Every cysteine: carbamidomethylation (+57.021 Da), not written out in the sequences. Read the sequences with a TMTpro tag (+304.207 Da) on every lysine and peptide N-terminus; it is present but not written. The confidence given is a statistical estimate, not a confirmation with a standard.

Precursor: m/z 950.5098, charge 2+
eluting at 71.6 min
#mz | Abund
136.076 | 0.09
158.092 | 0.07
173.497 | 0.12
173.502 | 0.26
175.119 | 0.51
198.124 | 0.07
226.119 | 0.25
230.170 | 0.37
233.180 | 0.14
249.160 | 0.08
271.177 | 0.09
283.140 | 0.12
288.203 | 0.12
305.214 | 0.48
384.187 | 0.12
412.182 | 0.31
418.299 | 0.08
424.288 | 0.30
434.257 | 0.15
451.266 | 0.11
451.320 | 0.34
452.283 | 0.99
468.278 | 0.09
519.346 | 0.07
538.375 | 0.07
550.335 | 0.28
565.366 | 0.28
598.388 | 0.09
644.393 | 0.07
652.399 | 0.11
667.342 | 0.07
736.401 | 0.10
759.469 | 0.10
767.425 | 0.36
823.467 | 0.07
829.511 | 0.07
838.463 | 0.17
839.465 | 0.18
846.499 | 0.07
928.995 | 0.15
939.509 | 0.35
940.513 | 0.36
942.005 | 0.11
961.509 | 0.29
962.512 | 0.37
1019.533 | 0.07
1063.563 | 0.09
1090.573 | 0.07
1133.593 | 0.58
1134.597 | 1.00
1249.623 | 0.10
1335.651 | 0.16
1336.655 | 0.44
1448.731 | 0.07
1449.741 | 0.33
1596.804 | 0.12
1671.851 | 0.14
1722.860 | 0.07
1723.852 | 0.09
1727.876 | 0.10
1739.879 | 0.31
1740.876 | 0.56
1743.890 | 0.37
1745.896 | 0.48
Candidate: FISDATPQGEVYLR
Confidence: near certain, 99%
Next best: none found
Cleavages seen: 11 of 13
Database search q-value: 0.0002
Taxon: Rattus norvegicus
Observed mass: 1899.005 Da
Order not shown by the fragments: P7-Q8, G9-E10
Peak labels:
ion	m/z
b1+	452.283
y10+	1133.593
y1+	175.119
whole tag	305.214
b4+	767.425
b6+ M+1	940.513
b6+	939.509
b11+	1449.741
internal PQGE	412.182
a1+	424.288
y8+	961.509
y4+	550.335
b2+	565.366
b5+	838.463
y12+	1335.651
internal PQG	283.140
y2+	288.203
internal TPQG	384.187
precursor-NH3++	942.005
y3+	451.266
b3+	652.399
y6+	736.401
immonium Y	136.076
y2-NH3+	271.177
y13+	1448.731
y1-NH3+	158.092

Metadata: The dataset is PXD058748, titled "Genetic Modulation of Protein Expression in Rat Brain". Organism(s): Rattus norvegicus. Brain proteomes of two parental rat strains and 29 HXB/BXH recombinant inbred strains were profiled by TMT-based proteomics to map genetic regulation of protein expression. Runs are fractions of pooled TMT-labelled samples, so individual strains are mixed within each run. Digestion protease: trypsin. These are HCD spectra acquired on Orbitrap Fusion.